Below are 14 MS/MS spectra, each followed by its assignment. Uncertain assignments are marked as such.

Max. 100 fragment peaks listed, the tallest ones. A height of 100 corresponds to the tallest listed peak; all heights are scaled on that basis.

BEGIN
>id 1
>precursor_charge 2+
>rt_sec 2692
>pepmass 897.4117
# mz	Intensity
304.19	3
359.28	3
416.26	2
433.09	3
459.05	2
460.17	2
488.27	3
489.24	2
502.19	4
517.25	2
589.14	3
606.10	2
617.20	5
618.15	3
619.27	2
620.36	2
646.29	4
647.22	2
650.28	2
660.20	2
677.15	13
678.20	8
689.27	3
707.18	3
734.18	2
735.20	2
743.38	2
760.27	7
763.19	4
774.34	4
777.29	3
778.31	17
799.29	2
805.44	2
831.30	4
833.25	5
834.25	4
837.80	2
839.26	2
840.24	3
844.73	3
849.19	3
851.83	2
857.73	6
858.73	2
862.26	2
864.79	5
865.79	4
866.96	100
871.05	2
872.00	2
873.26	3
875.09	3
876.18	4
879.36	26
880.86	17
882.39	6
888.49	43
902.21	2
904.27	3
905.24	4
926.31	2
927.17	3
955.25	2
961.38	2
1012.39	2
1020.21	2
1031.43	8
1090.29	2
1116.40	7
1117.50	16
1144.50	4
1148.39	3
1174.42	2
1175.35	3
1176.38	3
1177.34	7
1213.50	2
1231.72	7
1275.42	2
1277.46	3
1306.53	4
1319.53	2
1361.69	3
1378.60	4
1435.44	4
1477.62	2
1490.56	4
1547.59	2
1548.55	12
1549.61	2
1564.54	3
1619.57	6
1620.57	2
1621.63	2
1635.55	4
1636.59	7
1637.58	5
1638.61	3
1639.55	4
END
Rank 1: (+229.16)-EEESYSGYGSSVN(+0.98)R
Reliability: medium, 80%
Next best: none of these (very low, 20%)
Peaks accounted for: 359.28 = b1, 459.05 = y4-NH3, 488.27 = b2, 617.20 = b3, 620.36 = y6, 840.24 = y8, 849.19 = b5-H2O, 866.96 = b5, 888.49 = precursor-H2O++, 1090.29 = y10, 1174.42 = b8, 1177.34 = y11, 1306.53 = y12, 1435.44 = y13, 1619.57 = b13, 1620.57 = b13 M+1

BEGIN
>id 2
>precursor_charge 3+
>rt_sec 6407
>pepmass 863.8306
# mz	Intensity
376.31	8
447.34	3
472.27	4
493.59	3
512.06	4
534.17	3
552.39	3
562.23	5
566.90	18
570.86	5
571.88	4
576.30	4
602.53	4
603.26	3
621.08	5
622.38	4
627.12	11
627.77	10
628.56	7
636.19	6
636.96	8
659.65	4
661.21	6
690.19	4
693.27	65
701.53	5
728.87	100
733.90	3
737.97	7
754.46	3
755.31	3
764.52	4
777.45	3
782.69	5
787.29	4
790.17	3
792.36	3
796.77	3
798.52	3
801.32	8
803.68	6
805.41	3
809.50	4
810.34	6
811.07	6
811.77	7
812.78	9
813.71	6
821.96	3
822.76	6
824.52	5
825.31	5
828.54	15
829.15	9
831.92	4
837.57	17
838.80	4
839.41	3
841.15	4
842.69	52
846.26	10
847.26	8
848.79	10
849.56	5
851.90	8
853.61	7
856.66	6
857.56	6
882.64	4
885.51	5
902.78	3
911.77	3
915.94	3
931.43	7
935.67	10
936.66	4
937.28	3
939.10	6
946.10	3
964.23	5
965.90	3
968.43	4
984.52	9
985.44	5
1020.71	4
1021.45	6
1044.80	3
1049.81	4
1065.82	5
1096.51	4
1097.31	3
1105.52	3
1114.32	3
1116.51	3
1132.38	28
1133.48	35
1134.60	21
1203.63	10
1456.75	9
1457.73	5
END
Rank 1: (+229.16)-SVPTTVAVSSLLAPATNQSSAK(+229.16) via the M+2 peak
Reliability: fairly high, 90%
Calculated mass: 2586.4634 Da | Bond coverage: 8 of 21 | Protein's organism: Mus musculus
Peaks accounted for: 376.31 = y1, 447.34 = y2, 534.17 = y3, 566.90 = y9++, 627.77 = b11-H2O++ or b11-NH3++, 693.27 = b12++, 728.87 = b13++, 812.78 = b15++, 885.51 = b7, 984.52 = b8, 985.44 = b8 M+1, 1132.38 = y9, 1203.63 = y10

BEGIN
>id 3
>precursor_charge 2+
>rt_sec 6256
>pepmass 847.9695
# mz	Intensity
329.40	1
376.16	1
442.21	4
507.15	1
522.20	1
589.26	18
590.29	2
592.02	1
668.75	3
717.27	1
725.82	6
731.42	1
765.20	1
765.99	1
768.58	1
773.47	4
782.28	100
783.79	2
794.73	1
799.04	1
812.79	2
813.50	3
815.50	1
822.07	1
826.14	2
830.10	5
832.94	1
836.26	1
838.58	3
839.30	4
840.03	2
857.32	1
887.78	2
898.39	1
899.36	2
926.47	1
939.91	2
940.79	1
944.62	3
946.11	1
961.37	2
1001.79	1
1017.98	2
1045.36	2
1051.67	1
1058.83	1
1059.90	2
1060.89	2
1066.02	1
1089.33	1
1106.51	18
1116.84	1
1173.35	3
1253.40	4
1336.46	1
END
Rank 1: (+229.16)-VLFPGNSTQYNIL
Reliability: high, 99%
Calculated mass: 1693.9242 Da | Bond coverage: 4 of 12 | Protein's organism: Mus musculus
Peaks accounted for: 442.21 = b2, 589.26 = b3, 590.29 = b3 M+1, 944.62 = b7, 1106.51 = y10, 1173.35 = b9, 1253.40 = y11

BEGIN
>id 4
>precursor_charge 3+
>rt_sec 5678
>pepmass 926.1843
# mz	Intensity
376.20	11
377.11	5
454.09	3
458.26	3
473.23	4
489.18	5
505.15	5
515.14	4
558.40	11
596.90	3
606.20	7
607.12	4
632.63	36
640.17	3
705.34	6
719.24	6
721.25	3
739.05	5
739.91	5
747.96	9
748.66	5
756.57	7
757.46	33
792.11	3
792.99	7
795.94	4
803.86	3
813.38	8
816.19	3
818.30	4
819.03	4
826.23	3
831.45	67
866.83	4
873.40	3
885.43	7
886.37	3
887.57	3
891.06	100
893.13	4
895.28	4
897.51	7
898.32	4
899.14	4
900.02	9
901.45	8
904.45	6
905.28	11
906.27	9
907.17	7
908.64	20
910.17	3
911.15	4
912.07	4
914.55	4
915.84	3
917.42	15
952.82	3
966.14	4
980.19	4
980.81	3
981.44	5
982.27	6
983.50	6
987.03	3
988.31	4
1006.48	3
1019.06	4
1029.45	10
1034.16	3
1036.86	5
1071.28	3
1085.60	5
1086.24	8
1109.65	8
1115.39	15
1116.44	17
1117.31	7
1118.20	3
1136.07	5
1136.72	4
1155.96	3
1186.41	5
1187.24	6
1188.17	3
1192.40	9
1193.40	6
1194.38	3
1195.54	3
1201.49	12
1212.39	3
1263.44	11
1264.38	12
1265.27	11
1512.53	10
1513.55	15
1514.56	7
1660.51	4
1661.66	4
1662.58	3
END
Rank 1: (+229.16)-FQSFSVGPLAPTQ(+0.98)APAEVITEK(+229.16)
Reliability: medium, 80%
Next best: none of these (very low, 20%)
Peaks accounted for: 376.20 = y1, 558.40 = y8++, 606.20 = y3, 632.63 = b10++, 719.24 = y4, 757.46 = y12++, 818.30 = y5, 826.23 = b5, 831.45 = b14++, 917.42 = y16-H2O++, 982.27 = b7, 1029.45 = b18++, 1086.24 = b19++, 1115.39 = y8, 1186.41 = y9, 1192.40 = b9, 1193.40 = b9 M+1, 1201.49 = b21++, 1263.44 = b10, 1513.55 = y12, 1514.56 = y12 M+1, 1661.66 = b14, 1662.58 = b14 M+1

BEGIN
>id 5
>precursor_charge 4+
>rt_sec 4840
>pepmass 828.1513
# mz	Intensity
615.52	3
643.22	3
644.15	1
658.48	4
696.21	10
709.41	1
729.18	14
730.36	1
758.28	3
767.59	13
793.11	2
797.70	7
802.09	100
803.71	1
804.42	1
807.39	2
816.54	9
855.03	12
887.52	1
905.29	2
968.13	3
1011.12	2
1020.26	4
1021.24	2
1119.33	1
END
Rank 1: (+229.16)-K(+229.16)EVEETDEM(+57.02)DQVELVDFDPNQER
Reliability: very low, 25%
Next best: none of these (medium, 75%)
Peaks accounted for: 643.22 = y5, 644.15 = y5 M+1, 758.28 = y6, 905.29 = y7, 1011.12 = y16++, 1020.26 = y8, 1021.24 = y8 M+1

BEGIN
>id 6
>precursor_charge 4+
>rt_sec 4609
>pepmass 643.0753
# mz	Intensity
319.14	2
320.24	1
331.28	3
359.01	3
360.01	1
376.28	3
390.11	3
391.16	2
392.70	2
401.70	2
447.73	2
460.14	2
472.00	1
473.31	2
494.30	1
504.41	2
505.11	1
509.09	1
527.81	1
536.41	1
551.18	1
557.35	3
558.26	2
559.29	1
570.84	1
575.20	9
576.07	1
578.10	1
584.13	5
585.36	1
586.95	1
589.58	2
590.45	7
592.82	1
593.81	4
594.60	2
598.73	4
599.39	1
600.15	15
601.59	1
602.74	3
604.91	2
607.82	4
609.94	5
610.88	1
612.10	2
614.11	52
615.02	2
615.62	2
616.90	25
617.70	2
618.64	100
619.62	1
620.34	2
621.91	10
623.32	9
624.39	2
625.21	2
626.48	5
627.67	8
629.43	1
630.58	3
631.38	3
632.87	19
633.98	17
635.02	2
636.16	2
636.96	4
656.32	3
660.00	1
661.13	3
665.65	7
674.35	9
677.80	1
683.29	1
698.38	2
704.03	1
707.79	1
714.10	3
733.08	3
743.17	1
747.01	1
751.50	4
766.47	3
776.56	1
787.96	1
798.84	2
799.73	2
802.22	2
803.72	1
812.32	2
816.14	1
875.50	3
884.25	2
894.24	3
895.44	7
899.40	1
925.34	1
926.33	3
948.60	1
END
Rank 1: (+229.16)-ETAWGTSHHSMSQPIMVQRR via the M+1 peak
Reliability: fairly high, 95%
Calculated mass: 2567.2688 Da | Bond coverage: 2 of 19 | Protein's organism: Mus musculus
Peaks accounted for: 623.32 = y10++, 674.35 = y17-H2O+++ or y17-NH3+++, 875.50 = b6

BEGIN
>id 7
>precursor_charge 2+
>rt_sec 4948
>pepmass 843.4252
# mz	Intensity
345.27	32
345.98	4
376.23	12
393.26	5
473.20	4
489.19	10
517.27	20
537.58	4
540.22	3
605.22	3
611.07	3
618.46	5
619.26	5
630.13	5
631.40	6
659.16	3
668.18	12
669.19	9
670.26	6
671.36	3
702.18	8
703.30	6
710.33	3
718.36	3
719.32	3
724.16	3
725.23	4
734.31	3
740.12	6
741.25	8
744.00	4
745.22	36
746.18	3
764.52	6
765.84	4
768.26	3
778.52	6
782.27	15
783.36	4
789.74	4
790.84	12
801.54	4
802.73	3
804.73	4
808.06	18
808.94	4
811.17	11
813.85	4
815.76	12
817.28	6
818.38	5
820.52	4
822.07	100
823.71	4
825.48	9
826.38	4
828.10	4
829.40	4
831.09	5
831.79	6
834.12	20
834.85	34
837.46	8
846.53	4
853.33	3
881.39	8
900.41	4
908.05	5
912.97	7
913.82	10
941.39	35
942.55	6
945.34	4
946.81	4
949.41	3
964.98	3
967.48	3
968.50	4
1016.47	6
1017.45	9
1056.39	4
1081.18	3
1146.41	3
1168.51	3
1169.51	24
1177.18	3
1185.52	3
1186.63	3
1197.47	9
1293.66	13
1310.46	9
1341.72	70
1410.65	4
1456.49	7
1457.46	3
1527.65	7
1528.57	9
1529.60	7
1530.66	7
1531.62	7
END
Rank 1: (+229.16)-N(+0.98)GDIDYC(+57.02)ELK(+229.16)
Reliability: high, 99%
Calculated mass: 1684.8384 Da | Bond coverage: 8 of 9
Peaks accounted for: 345.27 = b1, 376.23 = y1, 489.19 = a3 or y2, 517.27 = b3, 618.46 = y3, 630.13 = b4, 745.22 = b5, 746.18 = b5 M+1, 778.52 = y4, 834.85 = precursor-H2O++, 941.39 = y5, 942.55 = y5 M+1, 1056.39 = y6, 1169.51 = y7, 1197.47 = b8, 1293.66 = b9-NH3, 1310.46 = b9, 1341.72 = y9

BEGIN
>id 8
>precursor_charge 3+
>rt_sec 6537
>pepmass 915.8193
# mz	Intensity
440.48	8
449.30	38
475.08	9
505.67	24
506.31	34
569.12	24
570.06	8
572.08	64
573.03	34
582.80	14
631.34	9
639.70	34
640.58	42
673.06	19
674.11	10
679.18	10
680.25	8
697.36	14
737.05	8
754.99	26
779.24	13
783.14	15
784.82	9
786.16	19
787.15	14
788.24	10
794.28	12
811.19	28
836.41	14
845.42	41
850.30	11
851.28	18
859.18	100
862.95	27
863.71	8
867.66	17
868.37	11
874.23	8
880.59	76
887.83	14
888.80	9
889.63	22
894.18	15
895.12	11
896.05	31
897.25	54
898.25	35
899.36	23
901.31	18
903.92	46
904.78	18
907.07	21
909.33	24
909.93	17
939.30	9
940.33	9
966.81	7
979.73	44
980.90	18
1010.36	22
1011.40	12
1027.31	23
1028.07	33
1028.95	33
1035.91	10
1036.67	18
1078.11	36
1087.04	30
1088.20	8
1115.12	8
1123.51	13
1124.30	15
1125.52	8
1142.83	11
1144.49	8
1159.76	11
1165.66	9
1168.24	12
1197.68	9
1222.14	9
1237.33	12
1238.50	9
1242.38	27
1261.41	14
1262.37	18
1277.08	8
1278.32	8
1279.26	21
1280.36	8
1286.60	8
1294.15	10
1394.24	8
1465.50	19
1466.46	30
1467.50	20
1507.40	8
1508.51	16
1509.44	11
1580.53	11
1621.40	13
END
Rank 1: (+229.16)-DLNPNNILLNDGGHIQLTYFSR via the M+2 peak
Reliability: fairly high, 95%
Calculated mass: 2742.4292 Da | Bond coverage: 12 of 21 | Protein's organism: Mus musculus
Peaks accounted for: 449.30 = b6++, 572.08 = y4 or b3, 582.80 = y9++, 639.70 = y11++, 673.06 = y5, 674.11 = y5 M+1, 697.36 = y12++, 783.14 = b5, 786.16 = y6, 859.18 = b14++, 867.66 = y15++, 897.25 = b6, 898.25 = b6 M+1, 909.33 = precursor-H2O+++, 979.73 = b16++, 1010.36 = b7, 1011.40 = b7 M+1, 1027.31 = y8, 1035.91 = b17++, 1087.04 = y19++ or b18++, 1123.51 = b8, 1168.24 = b19++, 1278.32 = y11, 1465.50 = b11, 1507.40 = y13

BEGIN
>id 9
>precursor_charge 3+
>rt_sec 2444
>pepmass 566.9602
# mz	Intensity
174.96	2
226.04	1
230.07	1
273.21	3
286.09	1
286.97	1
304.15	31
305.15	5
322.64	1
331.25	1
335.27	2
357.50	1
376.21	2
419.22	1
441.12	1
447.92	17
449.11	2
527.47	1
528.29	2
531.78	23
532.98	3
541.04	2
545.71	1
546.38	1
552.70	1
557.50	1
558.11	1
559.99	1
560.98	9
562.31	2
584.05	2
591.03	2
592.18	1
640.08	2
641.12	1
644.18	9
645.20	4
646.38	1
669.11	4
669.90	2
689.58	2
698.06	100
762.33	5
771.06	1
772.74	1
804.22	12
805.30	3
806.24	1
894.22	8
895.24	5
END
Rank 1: (+229.16)-FAPVC(+57.02)PQHLDER via the M+1 peak
Reliability: high, 99%
Calculated mass: 1696.8558 Da | Bond coverage: 6 of 11
Peaks accounted for: 304.15 = y2, 335.27 = y5++, 447.92 = y7++ or b2, 640.08 = b9++, 644.18 = b4, 645.20 = b4 M+1, 669.11 = y5, 698.06 = b10++, 762.33 = b11++, 804.22 = b5, 805.30 = b5 M+1, 894.22 = y7, 895.24 = y7 M+1

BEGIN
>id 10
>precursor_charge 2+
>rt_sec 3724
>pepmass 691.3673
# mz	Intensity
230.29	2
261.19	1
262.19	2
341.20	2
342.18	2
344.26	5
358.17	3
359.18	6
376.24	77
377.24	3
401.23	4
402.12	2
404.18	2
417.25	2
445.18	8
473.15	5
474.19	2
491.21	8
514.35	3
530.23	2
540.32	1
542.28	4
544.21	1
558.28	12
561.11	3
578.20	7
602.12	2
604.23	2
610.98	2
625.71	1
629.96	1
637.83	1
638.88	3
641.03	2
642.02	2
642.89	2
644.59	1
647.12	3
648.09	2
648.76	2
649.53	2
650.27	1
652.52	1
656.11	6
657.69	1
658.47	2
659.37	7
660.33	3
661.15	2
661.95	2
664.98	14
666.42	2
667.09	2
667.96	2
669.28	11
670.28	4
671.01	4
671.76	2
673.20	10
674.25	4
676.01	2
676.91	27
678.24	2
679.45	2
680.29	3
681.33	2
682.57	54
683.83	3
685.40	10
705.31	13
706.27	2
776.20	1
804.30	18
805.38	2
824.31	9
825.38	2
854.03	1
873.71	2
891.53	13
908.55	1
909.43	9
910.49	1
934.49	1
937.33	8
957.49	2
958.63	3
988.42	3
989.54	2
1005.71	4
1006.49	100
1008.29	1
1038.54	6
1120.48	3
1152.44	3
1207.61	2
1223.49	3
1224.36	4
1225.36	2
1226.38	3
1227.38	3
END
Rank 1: (+229.16)-NTLFVSN(+0.98)NSR
Reliability: high, 99%
Calculated mass: 1380.7200 Da | Bond coverage: 8 of 9 | Protein's organism: Mus musculus
Peaks accounted for: 344.26 = b1, 358.17 = y3-H2O, 359.18 = y3-NH3, 376.24 = y3, 377.24 = y3 M+1, 445.18 = b2, 473.15 = y4-H2O, 491.21 = y4, 530.23 = a3, 558.28 = b3, 561.11 = y5-NH3, 578.20 = y5, 659.37 = y6-H2O, 682.57 = precursor-H2O++, 705.31 = b4, 706.27 = b4 M+1, 804.30 = b5, 805.38 = b5 M+1, 824.31 = y7, 825.38 = y7 M+1, 891.53 = b6, 937.33 = y8, 988.42 = b7-H2O, 1006.49 = b7, 1038.54 = y9, 1120.48 = b8

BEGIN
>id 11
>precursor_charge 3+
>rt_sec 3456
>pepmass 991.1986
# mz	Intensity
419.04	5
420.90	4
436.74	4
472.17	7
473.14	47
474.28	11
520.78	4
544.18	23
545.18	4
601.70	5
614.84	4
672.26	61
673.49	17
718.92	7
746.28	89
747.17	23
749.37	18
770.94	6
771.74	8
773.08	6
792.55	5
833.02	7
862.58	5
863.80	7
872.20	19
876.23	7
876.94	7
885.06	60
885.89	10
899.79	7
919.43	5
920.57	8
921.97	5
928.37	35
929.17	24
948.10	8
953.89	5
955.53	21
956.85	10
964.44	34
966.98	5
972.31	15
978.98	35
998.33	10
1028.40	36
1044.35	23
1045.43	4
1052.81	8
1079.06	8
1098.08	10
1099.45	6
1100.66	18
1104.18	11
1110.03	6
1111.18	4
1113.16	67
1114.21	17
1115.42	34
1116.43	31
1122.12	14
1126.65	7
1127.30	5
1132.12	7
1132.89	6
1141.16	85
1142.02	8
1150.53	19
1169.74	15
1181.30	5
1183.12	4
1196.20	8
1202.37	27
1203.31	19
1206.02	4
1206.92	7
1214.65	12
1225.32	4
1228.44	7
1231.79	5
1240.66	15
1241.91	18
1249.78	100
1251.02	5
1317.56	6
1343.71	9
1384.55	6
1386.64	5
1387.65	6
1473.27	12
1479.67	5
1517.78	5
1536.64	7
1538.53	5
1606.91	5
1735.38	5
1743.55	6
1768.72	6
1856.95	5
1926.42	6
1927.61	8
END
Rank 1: (+229.16)-STSQIPNASSPSSPTALAN(+0.98)GTVQAPK(+229.16) via the M+1 peak
Reliability: fairly high, 90%
Calculated mass: 2969.5711 Da | Bond coverage: 13 of 25 | Protein's organism: Mus musculus
Peaks accounted for: 436.74 = y6++, 473.14 = y2, 474.28 = y2 M+1, 544.18 = y3, 545.18 = y3 M+1, 614.84 = y10++, 672.26 = y4, 746.28 = b5, 747.17 = b5 M+1, 749.37 = y13++, 872.20 = b16++ or y6, 885.06 = y16++, 928.37 = y17++ or b17++, 964.44 = b18++, 972.31 = y18++, 998.33 = y19-H2O++, 1028.40 = b8, 1044.35 = y8, 1045.43 = y8 M+1, 1100.66 = b21++, 1113.16 = y21++, 1115.42 = y9 or b9, 1141.16 = b22-H2O++, 1150.53 = b22++, 1169.74 = y22++, 1202.37 = b10, 1203.31 = b10 M+1, 1228.44 = y10, 1240.66 = b24-H2O++, 1249.78 = b24++, 1386.64 = b12, 1479.67 = y13-H2O, 1768.72 = y16

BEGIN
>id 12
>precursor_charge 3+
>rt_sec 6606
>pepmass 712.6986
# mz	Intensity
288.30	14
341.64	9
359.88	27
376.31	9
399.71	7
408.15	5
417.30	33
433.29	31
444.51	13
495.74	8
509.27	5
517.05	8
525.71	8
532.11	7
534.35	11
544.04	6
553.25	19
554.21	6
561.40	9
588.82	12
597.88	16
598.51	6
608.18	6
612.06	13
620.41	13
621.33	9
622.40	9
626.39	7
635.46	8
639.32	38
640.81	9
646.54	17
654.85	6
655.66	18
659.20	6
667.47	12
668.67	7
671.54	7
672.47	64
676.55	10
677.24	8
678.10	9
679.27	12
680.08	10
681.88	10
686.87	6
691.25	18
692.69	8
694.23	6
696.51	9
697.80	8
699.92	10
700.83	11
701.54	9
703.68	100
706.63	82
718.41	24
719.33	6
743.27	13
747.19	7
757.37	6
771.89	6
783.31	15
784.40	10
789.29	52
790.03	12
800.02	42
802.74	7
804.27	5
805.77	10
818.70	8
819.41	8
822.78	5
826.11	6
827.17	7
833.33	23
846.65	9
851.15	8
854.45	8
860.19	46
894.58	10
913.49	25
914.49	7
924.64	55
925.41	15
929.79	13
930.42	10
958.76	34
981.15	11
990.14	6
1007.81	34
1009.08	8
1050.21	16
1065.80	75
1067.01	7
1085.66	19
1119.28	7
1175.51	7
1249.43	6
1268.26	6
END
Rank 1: (+229.16)-LTPLEAC(+57.02)AHSFFDELR via the M+1 peak
Reliability: high, 99%
Calculated mass: 2134.0720 Da | Bond coverage: 9 of 15 | Protein's organism: Mus musculus
Peaks accounted for: 288.30 = y2, 417.30 = y3, 525.71 = y8++, 534.35 = b8-H2O++, 561.40 = y9++, 612.06 = b9++, 646.54 = b10-H2O++, 655.66 = b10++, 679.27 = y5, 706.63 = precursor-H2O+++, 846.65 = y14++, 851.15 = b13-H2O++, 860.19 = b13++, 913.49 = y7, 914.49 = y7 M+1, 924.64 = b14++, 981.15 = b15++, 1085.66 = b8

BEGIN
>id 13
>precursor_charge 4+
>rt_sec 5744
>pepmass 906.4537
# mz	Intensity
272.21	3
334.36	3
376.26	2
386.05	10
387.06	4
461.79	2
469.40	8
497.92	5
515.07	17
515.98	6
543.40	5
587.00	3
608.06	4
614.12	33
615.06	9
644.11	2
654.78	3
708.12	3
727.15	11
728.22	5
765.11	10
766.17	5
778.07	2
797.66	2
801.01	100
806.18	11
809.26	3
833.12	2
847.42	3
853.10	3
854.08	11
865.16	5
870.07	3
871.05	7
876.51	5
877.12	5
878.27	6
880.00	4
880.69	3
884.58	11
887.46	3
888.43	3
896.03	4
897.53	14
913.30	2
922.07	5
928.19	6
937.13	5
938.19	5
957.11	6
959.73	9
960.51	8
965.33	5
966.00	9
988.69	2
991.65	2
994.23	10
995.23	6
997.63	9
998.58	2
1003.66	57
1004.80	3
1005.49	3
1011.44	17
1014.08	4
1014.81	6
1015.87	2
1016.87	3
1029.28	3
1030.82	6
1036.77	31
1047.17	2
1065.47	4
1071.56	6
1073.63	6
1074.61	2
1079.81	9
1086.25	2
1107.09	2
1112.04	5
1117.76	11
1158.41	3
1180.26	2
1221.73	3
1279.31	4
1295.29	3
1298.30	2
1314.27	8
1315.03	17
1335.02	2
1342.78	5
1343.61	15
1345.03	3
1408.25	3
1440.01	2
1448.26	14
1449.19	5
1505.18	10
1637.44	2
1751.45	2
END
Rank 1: (+229.16)-RPAISPAYSNENAPGSWNGDQDAGPLLVENPR via the M+1 peak
Reliability: high, 98%
Calculated mass: 3620.7811 Da | Bond coverage: 8 of 31
Peaks accounted for: 386.05 = y3 or b1, 515.07 = y4, 515.98 = y4 M+1, 614.12 = y5, 615.06 = y5 M+1, 727.15 = y6, 728.22 = y6 M+1, 765.11 = b12++, 801.01 = b13++, 994.23 = y9, 995.23 = y9 M+1, 1011.44 = y19++, 1065.47 = y10, 1315.03 = b23++, 1343.61 = b24++, 1448.26 = b26++, 1505.18 = b27++

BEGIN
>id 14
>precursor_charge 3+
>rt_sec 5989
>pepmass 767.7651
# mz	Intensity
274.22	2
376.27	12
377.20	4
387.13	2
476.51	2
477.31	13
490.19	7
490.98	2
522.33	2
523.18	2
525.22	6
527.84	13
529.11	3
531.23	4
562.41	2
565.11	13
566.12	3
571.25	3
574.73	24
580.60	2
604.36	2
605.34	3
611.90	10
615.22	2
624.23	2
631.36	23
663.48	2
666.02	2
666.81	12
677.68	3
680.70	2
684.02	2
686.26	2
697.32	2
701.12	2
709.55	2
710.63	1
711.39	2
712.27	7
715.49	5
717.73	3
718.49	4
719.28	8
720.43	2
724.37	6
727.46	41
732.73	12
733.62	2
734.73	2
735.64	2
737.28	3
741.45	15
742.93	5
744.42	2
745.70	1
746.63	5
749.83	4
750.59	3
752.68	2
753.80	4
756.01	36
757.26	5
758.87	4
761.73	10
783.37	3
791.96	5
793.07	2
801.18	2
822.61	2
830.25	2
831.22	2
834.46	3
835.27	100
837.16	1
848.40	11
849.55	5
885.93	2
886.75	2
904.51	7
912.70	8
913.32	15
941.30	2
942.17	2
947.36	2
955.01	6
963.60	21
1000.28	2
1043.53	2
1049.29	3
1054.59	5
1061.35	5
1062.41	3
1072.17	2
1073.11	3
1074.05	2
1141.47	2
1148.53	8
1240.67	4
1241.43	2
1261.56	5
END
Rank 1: (+229.16)-ALN(+0.98)ALNNLSVNVENQTK(+229.16)
Reliability: very low, 35%
Next best: (+229.16)-ALNALNN(+0.98)LSVNVENQTK(+229.16) (very low, 30%); (+229.16)-ALNALN(+0.98)NLSVNVENQTK(+229.16) (very low, 20%)
The site of the modification is ambiguous.
Protein's organism: Mus musculus
Peaks accounted for for the leading candidate: 376.27 = y1, 477.31 = y2, 527.84 = b8++, 605.34 = y3, 611.90 = b10-H2O++, 719.28 = y4, 720.43 = y4 M+1, 727.46 = b12++, 761.73 = precursor-H2O+++, 791.96 = b13++, 848.40 = y5, 849.55 = y5 M+1, 913.32 = b15++, 963.60 = b16++, 1054.59 = b8, 1240.67 = b10

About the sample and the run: Organism: Mus musculus. Enzyme: trypsin. The experiment used CID for fragmentation. Fragment m/z values are accurate only to about 0.5.